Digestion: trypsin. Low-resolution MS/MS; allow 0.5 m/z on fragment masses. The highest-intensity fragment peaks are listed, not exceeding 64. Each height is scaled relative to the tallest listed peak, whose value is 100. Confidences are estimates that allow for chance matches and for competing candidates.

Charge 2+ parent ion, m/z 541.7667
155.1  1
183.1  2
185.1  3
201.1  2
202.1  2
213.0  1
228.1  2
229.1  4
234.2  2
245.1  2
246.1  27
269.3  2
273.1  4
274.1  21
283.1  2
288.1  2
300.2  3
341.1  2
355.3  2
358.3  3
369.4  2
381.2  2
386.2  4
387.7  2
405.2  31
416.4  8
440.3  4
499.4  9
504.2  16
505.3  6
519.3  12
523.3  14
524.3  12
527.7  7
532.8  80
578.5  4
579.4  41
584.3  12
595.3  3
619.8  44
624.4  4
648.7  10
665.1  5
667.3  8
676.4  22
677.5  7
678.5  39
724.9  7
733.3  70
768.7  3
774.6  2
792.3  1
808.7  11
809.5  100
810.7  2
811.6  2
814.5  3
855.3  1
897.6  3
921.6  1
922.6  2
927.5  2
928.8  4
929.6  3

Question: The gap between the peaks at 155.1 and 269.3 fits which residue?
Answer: The match is asparagine (N): gap 114.2, residue mass 114.0.

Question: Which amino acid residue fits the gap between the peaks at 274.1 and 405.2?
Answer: Subtraction gives 131.1, which matches the residue mass of methionine (M) (131.0).

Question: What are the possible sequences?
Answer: {"C[Carbamidomethyl]LMVYFNK[Label:13C(6)15N(2)]": "confident"}

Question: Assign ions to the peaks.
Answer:
| m/z | ion |
|---|---|
| 155.1 | y1 |
| 246.1 | a2 |
| 269.3 | y2 |
| 274.1 | b2 |
| 405.2 | b3 |
| 416.4 | y3 |
| 504.2 | b4 |
| 505.3 | b4 iso1 |
| 532.8 | precursor-H2O++ |
| 579.4 | y4 |
| 667.3 | b5 |
| 678.5 | y5 |
| 809.5 | y6 |
| 810.7 | y6 iso1 |
| 814.5 | b6 |
| 922.6 | y7 |

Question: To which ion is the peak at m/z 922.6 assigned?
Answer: Ion: y7. m/z: 922.6. Corresponds to the last 7 residues (LMVYFNK), charge 1+.

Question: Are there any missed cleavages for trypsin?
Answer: It has none.

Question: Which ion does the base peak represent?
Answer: Identity of m/z 809.5: y6 - the last 6 residues (MVYFNK), charge 1+.